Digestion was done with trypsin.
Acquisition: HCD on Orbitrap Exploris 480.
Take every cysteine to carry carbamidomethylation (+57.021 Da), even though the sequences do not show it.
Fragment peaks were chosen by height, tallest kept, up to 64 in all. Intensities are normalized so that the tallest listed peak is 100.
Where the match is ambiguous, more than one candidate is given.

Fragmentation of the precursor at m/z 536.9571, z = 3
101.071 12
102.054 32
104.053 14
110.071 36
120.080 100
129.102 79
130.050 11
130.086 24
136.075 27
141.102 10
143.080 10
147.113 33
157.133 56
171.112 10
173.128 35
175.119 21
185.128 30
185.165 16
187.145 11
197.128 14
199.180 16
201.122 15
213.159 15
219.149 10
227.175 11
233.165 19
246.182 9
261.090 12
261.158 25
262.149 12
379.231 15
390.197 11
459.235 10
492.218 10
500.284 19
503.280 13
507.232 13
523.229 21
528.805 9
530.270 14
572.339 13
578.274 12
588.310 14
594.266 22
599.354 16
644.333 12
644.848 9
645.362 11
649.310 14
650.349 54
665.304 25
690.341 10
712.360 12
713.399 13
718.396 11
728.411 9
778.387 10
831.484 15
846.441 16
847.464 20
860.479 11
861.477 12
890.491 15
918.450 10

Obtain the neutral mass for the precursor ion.
1607.849 Da; that is (m/z − 1.00728) times 3.

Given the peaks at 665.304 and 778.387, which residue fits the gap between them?
Gap 113.083: leucine or isoleucine (L/I), residue mass 113.084.

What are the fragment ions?
104.053 immonium M | 120.080 immonium F | 175.119 y1 | 262.149 y2 | 523.229 y5 | 530.270 y6-CH4SO | 572.339 b11(2+) | 594.266 y6 | 665.304 y7 | 718.396 b6 | 778.387 y8 | 831.484 b7

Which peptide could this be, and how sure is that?
MKPTLFLLAAGM[Oxidation]GSR - 99%

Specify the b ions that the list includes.
b6, b7 and b11.

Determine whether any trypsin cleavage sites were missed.
Missed cleavages: none.